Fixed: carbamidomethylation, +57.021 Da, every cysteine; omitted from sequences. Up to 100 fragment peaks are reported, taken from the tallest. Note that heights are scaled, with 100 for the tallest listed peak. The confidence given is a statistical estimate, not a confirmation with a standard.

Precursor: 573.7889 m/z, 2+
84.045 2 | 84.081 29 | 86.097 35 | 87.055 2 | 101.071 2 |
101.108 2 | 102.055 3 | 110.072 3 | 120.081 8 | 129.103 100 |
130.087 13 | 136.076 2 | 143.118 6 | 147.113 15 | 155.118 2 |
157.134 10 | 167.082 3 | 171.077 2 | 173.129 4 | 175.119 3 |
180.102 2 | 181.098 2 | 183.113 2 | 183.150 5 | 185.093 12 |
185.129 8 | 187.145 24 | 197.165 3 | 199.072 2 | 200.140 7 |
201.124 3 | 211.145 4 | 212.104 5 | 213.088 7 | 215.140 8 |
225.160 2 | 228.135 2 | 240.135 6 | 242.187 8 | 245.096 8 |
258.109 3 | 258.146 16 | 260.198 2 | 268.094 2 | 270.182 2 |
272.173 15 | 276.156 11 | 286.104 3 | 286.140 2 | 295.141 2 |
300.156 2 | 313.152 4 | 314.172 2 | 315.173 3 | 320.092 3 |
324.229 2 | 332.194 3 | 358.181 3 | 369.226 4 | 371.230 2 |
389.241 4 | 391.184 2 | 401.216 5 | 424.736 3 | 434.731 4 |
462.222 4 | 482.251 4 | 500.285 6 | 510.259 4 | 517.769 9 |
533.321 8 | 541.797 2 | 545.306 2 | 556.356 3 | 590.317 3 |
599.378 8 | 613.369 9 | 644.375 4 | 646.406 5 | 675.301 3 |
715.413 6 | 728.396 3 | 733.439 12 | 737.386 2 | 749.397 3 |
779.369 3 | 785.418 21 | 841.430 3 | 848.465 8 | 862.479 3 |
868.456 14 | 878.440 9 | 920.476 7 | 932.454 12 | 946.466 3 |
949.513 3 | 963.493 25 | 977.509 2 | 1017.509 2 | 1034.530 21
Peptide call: TLM(ox)GDLVEPR (strong)
Modifications: oxidation on M3
Error: -10.3 ppm
Matched intensity: 23%
Observed mass: 1145.563 Da
Order not shown by the fragments: T1-L2
Peak identities: 84.045 (imm(E-H2O)), 86.097 (imm(L/I)), 102.055 (imm(E)), 175.119 (y1), 187.145 (a2), 215.140 (b2), 272.173 (y2), 401.216 (y3), 500.285 (y4), 541.797 (prec-CH4SO^2), 613.369 (y5), 728.396 (y6), 785.418 (y7), 868.456 (y8-CH4SO), 932.454 (y8)

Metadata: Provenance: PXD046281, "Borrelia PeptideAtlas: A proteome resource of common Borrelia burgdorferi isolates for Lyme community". The analysed material came from Borreliella burgdorferi. Sample details: run type: fraction series; strain: B31-5A4; extract: total proteome, high pH reversed-phase fractionation; fraction: fraction 13.